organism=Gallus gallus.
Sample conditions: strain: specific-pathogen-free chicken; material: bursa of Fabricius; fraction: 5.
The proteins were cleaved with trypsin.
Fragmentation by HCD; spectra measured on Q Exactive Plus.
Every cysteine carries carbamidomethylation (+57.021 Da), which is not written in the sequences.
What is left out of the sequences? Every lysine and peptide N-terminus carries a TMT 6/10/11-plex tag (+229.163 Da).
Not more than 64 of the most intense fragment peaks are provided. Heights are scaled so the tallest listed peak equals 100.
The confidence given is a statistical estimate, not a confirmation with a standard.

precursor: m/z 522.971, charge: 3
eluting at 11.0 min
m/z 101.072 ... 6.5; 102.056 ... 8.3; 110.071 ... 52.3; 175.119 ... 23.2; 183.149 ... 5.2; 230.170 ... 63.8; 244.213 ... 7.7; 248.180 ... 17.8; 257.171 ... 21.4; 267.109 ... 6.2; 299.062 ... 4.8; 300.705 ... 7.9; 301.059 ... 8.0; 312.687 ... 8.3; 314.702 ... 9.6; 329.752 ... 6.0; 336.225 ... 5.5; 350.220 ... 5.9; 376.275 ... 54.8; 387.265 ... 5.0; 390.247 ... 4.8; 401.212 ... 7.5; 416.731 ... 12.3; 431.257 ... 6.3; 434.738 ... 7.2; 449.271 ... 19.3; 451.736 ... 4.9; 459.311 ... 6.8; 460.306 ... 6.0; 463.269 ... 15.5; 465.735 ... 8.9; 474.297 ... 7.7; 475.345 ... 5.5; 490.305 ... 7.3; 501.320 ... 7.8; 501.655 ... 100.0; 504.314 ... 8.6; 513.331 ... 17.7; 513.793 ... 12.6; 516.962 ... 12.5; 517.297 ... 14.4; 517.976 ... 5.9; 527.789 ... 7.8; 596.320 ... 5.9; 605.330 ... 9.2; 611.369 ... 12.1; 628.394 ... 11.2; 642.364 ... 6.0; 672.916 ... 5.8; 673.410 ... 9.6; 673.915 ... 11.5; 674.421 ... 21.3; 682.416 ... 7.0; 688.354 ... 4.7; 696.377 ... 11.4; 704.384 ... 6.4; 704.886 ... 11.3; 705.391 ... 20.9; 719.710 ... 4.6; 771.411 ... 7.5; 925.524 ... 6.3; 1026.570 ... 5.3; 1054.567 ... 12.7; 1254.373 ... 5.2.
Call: RLEAPEEHK
Est. probability: 99%
Modifications: only the fixed ones; Theoretical neutral mass: 1565.8931 Da; Cleavages seen: 6 of 8; Residues the ladder does not order: R1-E3
Assignments:
* 102.056 = E immonium
* 110.071 = H immonium
* 230.170 = cleaved tag
* 257.171 = y2²⁺
* 312.687 = y3-H2O²⁺
* 314.702 = b3²⁺
* 350.220 = b4²⁺
* 376.275 = y1
* 434.738 = y5²⁺
* 463.269 = b6²⁺
* 513.331 = y2
* 516.962 = prec-H2O³⁺
* 517.297 = prec-NH3³⁺
* 527.789 = b7²⁺
* 596.320 = b8²⁺
* 611.369 = b3-NH3
* 628.394 = b3
* 682.416 = b4-NH3
* 771.411 = y4
* 925.524 = b6
* 1026.570 = a7
* 1054.567 = b7